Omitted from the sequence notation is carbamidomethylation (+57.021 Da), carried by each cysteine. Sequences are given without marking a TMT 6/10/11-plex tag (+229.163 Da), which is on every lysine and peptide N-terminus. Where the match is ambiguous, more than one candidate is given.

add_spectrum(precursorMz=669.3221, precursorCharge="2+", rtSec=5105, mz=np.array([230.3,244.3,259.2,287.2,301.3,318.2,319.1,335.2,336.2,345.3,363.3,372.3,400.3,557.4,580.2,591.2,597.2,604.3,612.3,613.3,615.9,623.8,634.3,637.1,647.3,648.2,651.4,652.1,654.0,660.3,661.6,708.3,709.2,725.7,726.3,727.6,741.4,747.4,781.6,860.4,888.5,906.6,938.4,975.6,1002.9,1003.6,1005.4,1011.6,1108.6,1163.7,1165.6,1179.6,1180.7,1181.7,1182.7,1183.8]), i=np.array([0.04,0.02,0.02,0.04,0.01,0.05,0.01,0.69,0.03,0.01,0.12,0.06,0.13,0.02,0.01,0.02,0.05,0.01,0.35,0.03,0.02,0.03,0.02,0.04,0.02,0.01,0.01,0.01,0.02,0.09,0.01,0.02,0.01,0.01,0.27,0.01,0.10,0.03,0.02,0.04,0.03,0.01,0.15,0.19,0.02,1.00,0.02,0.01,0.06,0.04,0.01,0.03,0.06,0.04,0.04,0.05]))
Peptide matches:
* GLPDEFDCR | 99%
Modified residues: only the fixed ones
Formula: C54[13C]4H89N14[15N]O19S
Calculated mass: 1336.6284 Da
Precursor error: +0.9 ppm
Explained intensity: 76%
Protein: Gut-specific cysteine proteinase (PAPYR_6315, A0ABQ8UFJ1)
Residues: 72-80
Taxon: Paratrimastix pyriformis
Measured neutral mass: 1336.630 Da
Cleavage: one end was not made by the enzyme
Order taken from the database: P3-D4
Peak labels:
  287.2 b_1
  318.2 y_2-NH3
  335.2 y_2
  372.3 a_2
  400.3 b_2
  597.2 y_4
  612.3 b_4
  613.3 b_4 13C
  660.3 precursor-H2O^2+
  726.3 y_5
  741.4 b_5
  888.5 b_6
  938.4 y_7
  975.6 a_7
  1003.6 b_7
  1163.7 b_8

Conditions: Sampled organism(s): Paratrimastix pyriformis. Enzymatic digestion was performed using trypsin. Data were collected with CID fragmentation on Orbitrap Fusion. Fragment masses are of low resolution, good to about 0.5 m/z.